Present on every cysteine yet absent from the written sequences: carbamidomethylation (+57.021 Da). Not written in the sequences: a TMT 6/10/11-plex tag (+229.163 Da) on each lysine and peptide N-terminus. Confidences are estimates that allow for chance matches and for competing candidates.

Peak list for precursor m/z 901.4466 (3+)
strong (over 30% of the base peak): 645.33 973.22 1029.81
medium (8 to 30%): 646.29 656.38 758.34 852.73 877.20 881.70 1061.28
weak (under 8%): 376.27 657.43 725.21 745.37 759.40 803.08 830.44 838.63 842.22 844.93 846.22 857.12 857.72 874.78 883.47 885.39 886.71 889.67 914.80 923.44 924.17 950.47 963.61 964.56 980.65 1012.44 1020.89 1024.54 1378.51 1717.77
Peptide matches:
- AQNLPQS(ph)PENTDLQVIPGSQTR, fairly confident, 85%
- AQNLPQSPENT(ph)DLQVIPGSQTR, doubtful, 5%
Positional isomers that this scan does not fully resolve.
Mods: phosphorylation on S7
Chemical formula: C108[13C]4H186N32[15N]O42P
Error: -3.5 ppm
Cleavages seen: 8 of 21
Organism: Homo sapiens
Observed mass: 2701.318 Da
Peaks accounted for for the leading candidate: 645.33 -> y6, 646.29 -> y6 isotope, 656.38 -> b4, 657.43 -> b4 isotope, 745.37 -> b11 2+, 758.34 -> y7, 759.40 -> y7 isotope, 803.08 -> b12 2+, 857.72 -> y8, 874.78 -> b14-H3PO4 2+, 881.70 -> b6, 923.44 -> b14 2+, 924.17 -> b15-H3PO4 2+, 950.47 -> b7-H3PO4, 973.22 -> b15 2+, 980.65 -> b16-H3PO4 2+, 1029.81 -> b16 2+, 1717.77 -> b13

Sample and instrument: Sample source (organism): Homo sapiens. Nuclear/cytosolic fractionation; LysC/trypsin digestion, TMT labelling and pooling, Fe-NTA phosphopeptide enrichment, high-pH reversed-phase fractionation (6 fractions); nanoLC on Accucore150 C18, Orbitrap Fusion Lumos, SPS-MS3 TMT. The sample: strain: HEK293T; material: cells; extract: phosphopeptide enrichment (Fe-NTA); fraction: 4. Proteolysis: trypsin. Tandem mass spectra were obtained on Orbitrap Fusion Lumos by means of CID fragmentation. Fragment m/z values are accurate only to about 0.5.